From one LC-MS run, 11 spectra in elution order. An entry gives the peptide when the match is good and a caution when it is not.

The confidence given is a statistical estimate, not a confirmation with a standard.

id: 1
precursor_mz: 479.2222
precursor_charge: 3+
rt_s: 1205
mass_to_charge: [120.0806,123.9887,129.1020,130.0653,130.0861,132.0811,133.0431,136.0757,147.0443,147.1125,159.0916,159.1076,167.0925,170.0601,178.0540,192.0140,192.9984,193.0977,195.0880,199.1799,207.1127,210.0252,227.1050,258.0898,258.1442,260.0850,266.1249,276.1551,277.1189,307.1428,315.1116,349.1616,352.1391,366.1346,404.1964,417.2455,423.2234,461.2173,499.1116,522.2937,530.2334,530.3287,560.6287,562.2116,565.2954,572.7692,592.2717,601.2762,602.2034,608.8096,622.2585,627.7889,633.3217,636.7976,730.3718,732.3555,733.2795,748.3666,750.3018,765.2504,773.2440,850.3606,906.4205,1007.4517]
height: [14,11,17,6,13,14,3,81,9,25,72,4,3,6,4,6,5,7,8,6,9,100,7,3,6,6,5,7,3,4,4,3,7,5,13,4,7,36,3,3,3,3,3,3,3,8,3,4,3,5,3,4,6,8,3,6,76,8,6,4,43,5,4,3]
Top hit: YAGHTASDE(-h2o)VFEK - tentative, 45% or YAGHTAS(-h2o)DEVFEK - speculative, 20% or YAGHTASD(-h2o)EVFEK - speculative, 20%
Fragment matches, taking the likeliest candidate:
120.0806	immonium F
129.1020	y1-H2O
130.0861	y1-NH3
136.0757	immonium Y
147.1125	y1
207.1127	a2
258.1442	y2-H2O
266.1249	internal AGH
276.1551	y2
423.2234	y3
522.2937	y4
530.2334	b5
572.7692	y10++
592.2717	y11-H2O++
601.2762	b6
627.7889	y12-H2O++
633.3217	y5
636.7976	y12++
906.4205	y8
1007.4517	y9

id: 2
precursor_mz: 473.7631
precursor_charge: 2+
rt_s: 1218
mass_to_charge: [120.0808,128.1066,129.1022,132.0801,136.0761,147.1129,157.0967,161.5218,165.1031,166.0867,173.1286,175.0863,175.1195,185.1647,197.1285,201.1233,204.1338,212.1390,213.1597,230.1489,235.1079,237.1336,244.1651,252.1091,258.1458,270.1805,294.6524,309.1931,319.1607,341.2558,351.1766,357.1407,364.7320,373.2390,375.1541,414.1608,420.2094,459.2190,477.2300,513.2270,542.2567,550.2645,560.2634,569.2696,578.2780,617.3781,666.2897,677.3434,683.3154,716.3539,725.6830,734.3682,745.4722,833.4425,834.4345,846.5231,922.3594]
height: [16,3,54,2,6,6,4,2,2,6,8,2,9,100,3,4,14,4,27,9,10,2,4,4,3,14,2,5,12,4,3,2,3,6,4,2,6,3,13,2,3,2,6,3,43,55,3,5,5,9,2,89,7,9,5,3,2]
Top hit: LVGVTGTN(deam)GK - firm, 99%
Fragment matches:
129.1022	y1-H2O
147.1129	y1
157.0967	internal VG
173.1286	internal VT-CO
185.1647	a2
201.1233	internal VT
204.1338	y2
213.1597	b2
258.1458	internal GVT
270.1805	b3
319.1607	y3
375.1541	internal TGTN(deam)
420.2094	y4
459.2190	y5-H2O
477.2300	y5
560.2634	y6-H2O
578.2780	y6
677.3434	y7
716.3539	y8-H2O
734.3682	y8
833.4425	y9

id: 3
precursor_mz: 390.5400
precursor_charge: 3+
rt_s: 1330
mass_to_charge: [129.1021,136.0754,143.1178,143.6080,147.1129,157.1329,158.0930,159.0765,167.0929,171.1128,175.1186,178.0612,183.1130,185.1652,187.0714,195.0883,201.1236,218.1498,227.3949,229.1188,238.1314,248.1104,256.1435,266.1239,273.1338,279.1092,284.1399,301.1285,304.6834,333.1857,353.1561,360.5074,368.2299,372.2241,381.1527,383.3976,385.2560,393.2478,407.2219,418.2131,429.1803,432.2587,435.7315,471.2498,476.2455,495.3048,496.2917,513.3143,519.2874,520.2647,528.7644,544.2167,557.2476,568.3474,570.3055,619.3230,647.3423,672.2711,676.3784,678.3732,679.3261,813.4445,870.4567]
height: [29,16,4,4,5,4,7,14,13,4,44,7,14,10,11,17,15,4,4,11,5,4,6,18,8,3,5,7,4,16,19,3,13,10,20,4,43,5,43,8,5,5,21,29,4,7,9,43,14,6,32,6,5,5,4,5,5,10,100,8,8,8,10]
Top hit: LDAGHYQPLR - firm, 99%
Fragment matches:
136.0754	immonium Y
158.0930	y1-NH3
159.0765	internal DA-CO
167.0929	internal GH-CO
175.1186	y1
187.0714	internal DA
195.0883	internal GH
201.1236	a2
229.1188	b2
266.1239	internal AGH
273.1338	internal HY-CO
301.1285	internal HY
368.2299	y3-NH3
381.1527	internal DAGH
385.2560	y3
407.2219	y6++
435.7315	y7++
471.2498	y8++
495.3048	y4-H2O
496.2917	y4-NH3
513.3143	y4
528.7644	y9++
676.3784	y5
813.4445	y6
870.4567	y7

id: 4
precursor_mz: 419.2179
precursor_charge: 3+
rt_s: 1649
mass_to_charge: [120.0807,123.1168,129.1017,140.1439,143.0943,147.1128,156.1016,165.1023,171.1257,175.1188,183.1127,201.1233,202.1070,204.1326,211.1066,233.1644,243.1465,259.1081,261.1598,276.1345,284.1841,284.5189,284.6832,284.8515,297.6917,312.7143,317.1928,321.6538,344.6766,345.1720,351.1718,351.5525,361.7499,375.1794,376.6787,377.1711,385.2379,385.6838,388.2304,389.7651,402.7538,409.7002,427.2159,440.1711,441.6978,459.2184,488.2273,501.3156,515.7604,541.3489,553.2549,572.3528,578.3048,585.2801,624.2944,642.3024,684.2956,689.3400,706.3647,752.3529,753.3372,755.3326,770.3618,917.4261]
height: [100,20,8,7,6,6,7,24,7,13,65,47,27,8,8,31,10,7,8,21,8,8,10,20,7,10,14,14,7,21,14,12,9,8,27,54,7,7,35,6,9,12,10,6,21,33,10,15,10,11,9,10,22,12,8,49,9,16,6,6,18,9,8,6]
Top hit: MHNGLMAIAAAR - good, 90%
Fragment matches:
175.1188	y1
317.1928	y3
388.2304	y4
440.1711	b4
501.3156	y5
553.2549	b5
572.3528	y6
684.2956	b6
755.3326	b7

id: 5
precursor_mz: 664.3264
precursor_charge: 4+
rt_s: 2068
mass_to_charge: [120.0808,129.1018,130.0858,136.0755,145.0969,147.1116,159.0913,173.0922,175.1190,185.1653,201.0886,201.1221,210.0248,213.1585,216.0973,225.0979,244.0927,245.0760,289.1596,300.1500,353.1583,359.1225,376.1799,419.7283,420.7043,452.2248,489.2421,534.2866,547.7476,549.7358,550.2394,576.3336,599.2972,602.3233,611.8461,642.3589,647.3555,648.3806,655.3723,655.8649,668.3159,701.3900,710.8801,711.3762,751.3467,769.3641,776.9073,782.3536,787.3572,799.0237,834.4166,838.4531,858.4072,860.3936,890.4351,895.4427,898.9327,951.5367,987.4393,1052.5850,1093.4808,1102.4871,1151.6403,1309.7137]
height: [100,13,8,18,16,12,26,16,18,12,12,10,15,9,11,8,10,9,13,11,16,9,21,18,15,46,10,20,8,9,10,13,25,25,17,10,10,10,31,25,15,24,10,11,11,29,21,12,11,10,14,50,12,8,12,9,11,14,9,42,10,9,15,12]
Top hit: HSQVFSTAEDN(deam)QSAVTIHVLQGER - good, 90% or HSQVFSTAEDNQ(deam)SAVTIHVLQGER - speculative, 5%
Fragment matches, taking the likeliest candidate:
120.0808	immonium F
145.0969	internal TA-CO
173.0922	internal TA
175.1190	y1
185.1653	internal VL-CO
201.0886	internal AE
201.1221	internal VT
213.1585	internal VL
216.0973	internal SQ
225.0979	b2
244.0927	internal N(deam)Q
245.0760	internal ED
300.1500	b5++
353.1583	b3
419.7283	y7++
420.7043	b8-H2O++
452.2248	b4
489.2421	y4
576.3336	y10++
599.2972	b5
602.3233	y5
611.8461	y11++
655.3723	y12++
668.3159	b6-H2O
701.3900	y6
710.8801	y13-NH3++
711.3762	y13-NH3++ isotope
769.3641	b7-H2O
776.9073	y14++
834.4166	y15++
838.4531	y7
858.4072	b8
890.4351	y16-NH3++
898.9327	y16++
951.5367	y8
987.4393	b9
1052.5850	y9
1102.4871	b10
1151.6403	y10
1309.7137	y12

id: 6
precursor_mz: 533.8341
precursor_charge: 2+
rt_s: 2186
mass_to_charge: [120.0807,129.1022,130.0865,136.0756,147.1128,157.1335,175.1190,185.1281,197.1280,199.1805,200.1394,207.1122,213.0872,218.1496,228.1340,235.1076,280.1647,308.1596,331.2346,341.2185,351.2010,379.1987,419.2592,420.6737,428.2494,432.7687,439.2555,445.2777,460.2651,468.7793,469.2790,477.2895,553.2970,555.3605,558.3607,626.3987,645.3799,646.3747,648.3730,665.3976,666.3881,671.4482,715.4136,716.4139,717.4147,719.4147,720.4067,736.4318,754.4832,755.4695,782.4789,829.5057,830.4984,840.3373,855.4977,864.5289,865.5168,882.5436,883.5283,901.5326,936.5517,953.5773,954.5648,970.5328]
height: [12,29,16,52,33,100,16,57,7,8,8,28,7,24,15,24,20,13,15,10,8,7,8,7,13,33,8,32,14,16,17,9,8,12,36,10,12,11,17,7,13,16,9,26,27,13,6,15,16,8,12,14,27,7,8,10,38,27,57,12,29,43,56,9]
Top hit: IAQT(-h2o)LLNLAK - good, 90%
Fragment matches:
129.1022	y1-H2O
130.0865	y1-NH3
147.1128	y1
157.1335	a2
185.1281	b2
197.1280	internal T(-h2o)L
200.1394	y2-H2O
218.1496	y2
228.1340	internal LN
331.2346	y3
341.2185	internal LLN
379.1987	b4-NH3
428.2494	y4-NH3
432.7687	y8-H2O++
445.2777	y4
468.7793	y9-NH3++
469.2790	y9-NH3++ isotope
477.2895	y9++
558.3607	y5
671.4482	y6
719.4147	b7-NH3
736.4318	b7
754.4832	y7
864.5289	y8-H2O
865.5168	y8-NH3
882.5436	y8
936.5517	y9-NH3
953.5773	y9

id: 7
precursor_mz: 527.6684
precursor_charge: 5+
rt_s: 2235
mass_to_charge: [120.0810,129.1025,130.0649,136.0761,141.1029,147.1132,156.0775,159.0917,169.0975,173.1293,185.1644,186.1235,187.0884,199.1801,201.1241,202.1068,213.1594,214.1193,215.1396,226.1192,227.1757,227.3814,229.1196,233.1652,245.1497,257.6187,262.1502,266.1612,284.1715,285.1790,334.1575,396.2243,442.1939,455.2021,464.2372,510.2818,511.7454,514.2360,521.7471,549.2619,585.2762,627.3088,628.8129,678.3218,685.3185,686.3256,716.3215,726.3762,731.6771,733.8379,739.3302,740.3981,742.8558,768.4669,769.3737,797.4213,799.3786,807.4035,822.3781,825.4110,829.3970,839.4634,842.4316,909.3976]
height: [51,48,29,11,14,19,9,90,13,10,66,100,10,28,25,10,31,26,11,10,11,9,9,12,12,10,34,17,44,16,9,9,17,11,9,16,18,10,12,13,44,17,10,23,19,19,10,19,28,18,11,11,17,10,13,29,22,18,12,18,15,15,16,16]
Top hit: VLGKPQTDPTLEWFLSHC(triox)HIHK - good, 85%
Fragment matches:
120.0810	immonium F
129.1025	y1-H2O
147.1132	y1
159.0917	immonium W
185.1644	a2
213.1594	b2
266.1612	y2-H2O
284.1715	y2
442.1939	internal PQTD
455.2021	y7++
510.2818	b10-H2O++
511.7454	y8++
585.2762	y9++
627.3088	internal PTLEW
678.3218	y10++
685.3185	y5
733.8379	y11-H2O++
799.3786	y12++
822.3781	y6
839.4634	b8
909.3976	y7

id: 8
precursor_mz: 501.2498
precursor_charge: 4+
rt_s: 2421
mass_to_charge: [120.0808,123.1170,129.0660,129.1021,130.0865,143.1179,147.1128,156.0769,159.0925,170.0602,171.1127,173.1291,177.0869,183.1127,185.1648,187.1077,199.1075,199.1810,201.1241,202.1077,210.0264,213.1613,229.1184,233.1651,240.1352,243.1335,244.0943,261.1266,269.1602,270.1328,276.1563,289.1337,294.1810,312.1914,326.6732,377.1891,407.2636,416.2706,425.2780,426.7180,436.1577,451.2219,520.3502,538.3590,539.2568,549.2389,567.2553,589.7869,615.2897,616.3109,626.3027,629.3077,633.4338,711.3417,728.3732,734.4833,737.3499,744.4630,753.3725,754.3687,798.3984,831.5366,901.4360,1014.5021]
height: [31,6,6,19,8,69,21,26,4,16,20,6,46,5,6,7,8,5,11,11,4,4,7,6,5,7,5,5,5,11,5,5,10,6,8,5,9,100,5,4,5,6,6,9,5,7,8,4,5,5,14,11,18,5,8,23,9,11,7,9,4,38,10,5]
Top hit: GGDHSILGAQDVVHFAELH - good, 90%
Fragment matches:
120.0808	immonium F
156.0769	y1
269.1602	y2
377.1891	y6++
426.7180	y7++
436.1577	b5-H2O
451.2219	y4-H2O
539.2568	a6
549.2389	b6-H2O
567.2553	b6
616.3109	y5
737.3499	b8
753.3725	y6

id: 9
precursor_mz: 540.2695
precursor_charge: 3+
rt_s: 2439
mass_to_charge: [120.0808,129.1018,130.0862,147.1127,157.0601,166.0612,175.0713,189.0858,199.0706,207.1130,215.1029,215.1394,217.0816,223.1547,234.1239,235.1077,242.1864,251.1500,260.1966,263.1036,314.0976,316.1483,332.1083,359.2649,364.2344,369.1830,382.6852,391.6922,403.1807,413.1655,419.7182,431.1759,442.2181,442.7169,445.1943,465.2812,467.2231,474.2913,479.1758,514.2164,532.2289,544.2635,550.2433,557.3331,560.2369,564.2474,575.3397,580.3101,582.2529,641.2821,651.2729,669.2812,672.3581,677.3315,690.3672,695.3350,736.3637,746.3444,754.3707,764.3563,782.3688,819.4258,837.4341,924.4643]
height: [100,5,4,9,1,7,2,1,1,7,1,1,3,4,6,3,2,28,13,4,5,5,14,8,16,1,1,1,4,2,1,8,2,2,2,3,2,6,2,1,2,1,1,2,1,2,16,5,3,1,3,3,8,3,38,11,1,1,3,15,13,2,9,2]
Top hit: IHLTDDSFDTDVLK - firm, 99%
Fragment matches:
120.0808	immonium F
129.1018	y1-H2O
130.0862	y1-NH3
147.1127	y1
189.0858	internal TD-CO
199.0706	internal TD-H2O
207.1130	internal SF-CO
215.1029	internal DV
215.1394	internal LT
217.0816	internal TD
223.1547	a2
235.1077	internal SF
242.1864	y2-H2O
251.1500	b2
260.1966	y2
263.1036	internal FD
314.0976	internal TDD-H2O
316.1483	internal TDV
332.1083	internal TDD
359.2649	y3
364.2344	b3
382.6852	b7-H2O++
431.1759	internal DTDV
445.1943	internal LTDD
465.2812	b4
467.2231	internal HLTD
474.2913	y4
479.1758	internal FDTD
557.3331	y5-H2O
564.2474	b10-H2O++
575.3397	y5
580.3101	b5
672.3581	y6-H2O
677.3315	b6-H2O
690.3672	y6
695.3350	b6
754.3707	a7
764.3563	b7-H2O
782.3688	b7
819.4258	y7-H2O
837.4341	y7
924.4643	y8

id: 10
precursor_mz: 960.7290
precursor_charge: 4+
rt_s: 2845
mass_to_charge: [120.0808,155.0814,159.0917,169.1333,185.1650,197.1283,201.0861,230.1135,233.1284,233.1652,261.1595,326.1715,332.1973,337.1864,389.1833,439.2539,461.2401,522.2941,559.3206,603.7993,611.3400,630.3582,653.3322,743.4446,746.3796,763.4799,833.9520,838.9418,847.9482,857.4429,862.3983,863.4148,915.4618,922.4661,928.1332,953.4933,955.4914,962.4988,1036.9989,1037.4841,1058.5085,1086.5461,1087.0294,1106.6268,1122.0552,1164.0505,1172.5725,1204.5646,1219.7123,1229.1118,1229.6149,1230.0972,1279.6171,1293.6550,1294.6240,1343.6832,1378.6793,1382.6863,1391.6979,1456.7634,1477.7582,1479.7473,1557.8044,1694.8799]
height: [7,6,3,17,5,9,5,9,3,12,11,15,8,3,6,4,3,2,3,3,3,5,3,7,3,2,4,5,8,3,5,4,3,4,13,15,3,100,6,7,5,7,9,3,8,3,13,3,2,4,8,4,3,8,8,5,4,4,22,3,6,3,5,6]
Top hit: FLAETDQGPVPVEITAVEDDHVVVD(-h2o)GNHMLAGQNLK - fair, 80%
Fragment matches:
120.0808	immonium F
233.1652	a2
261.1595	b2
326.1715	internal PVE
332.1973	b3
439.2539	internal PVEI
461.2401	b4
522.2941	internal PVPVE
559.3206	y5
611.3400	internal PVEITA
630.3582	y6
743.4446	y7
857.4429	y16++
862.3983	b8
928.1332	y26+++
1036.9989	y19++
1058.5085	b10
1086.5461	y20++
1122.0552	y21++
1164.0505	y22-NH3++
1172.5725	y22++
1229.1118	y23++
1229.6149	y23++ isotope
1279.6171	y12
1293.6550	y24++
1378.6793	y13
1382.6863	y26-H2O++
1391.6979	y26++
1477.7582	y14
1479.7473	b14-NH3

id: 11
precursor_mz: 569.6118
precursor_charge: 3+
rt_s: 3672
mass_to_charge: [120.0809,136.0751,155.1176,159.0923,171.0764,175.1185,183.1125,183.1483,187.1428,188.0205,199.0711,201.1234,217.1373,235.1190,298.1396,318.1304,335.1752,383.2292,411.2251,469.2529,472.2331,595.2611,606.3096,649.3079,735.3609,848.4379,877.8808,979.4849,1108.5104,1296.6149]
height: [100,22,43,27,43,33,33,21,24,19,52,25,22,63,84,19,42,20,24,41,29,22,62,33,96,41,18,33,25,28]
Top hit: (+26)-VGDLSTEMIEHFFR - good, 85%
Fragment matches:
120.0809	immonium F
155.1176	a2
175.1185	y1
183.1125	b2
201.1234	internal LS
298.1396	b3
318.1304	internal STE
383.2292	a4
411.2251	b4
469.2529	y3
606.3096	y4
735.3609	y5
848.4379	y6
979.4849	y7
1108.5104	y8
1296.6149	y10

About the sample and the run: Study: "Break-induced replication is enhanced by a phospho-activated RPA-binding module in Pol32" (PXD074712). Species listed for the study: Escherichia coli and Saccharomyces cerevisiae. Experimental condition: material: recombinant Trx-Pol32 RBM (aa 248-264) fusion protein expressed in E. coli; treatment: in vitro kinase reaction with TAP-tagged Cdc7. Proteins were subjected to digestion with trypsin. Spectra from Orbitrap Exploris 480, fragmentation method HCD.